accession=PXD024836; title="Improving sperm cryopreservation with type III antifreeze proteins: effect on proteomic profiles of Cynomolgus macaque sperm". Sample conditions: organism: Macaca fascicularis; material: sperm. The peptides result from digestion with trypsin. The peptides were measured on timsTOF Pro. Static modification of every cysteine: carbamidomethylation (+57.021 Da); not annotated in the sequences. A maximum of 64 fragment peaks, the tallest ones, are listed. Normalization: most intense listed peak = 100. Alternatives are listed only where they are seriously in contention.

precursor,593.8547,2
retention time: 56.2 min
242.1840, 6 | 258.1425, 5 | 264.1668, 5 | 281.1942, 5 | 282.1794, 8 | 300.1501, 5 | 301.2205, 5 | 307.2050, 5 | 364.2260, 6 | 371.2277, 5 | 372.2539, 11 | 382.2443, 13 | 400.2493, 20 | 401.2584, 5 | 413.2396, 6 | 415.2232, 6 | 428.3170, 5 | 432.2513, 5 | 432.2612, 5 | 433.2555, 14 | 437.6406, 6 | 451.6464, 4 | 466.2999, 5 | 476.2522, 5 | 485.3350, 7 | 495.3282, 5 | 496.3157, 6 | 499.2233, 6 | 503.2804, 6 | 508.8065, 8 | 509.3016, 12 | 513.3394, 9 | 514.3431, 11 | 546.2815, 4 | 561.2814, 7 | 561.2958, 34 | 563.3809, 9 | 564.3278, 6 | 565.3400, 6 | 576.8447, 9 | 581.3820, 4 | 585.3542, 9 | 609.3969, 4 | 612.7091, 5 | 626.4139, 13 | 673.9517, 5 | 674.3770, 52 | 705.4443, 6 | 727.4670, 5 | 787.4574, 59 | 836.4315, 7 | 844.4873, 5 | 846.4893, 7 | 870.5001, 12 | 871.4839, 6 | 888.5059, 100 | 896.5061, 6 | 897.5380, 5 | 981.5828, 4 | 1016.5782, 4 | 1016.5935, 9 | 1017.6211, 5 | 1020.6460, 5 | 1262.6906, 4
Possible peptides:
1) GLKTLLEGISR: 0.99
Chemical formula: C52H95N15O16
Precursor mass error: -11.2 ppm
Bond coverage: 7 of 10
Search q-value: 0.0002
Observed mass: 1185.695 Da
Assignments: 888.5059 y8, 787.4574 y7, 674.3770 y6, 561.2958 y5, 400.2493 b4, 382.2443 b4-H2O, 626.4139 b6, 870.5001 y8-H2O, 372.2539 a4, 1016.5935 y9, 513.3394 b5, 585.3542 precursor-NH3 2+, 282.1794 b3-NH3, 508.8065 y9 2+, 871.4839 y8-NH3, 242.1840 internal LK, 496.3157 b5-NH3, 565.3400 y10 2+, 415.2232 y4-NH3, 300.1501 internal LEG, 432.2612 y4, 281.1942 b3-H2O, 258.1425 internal GIS, 495.3282 b5-H2O, 609.3969 b6-NH3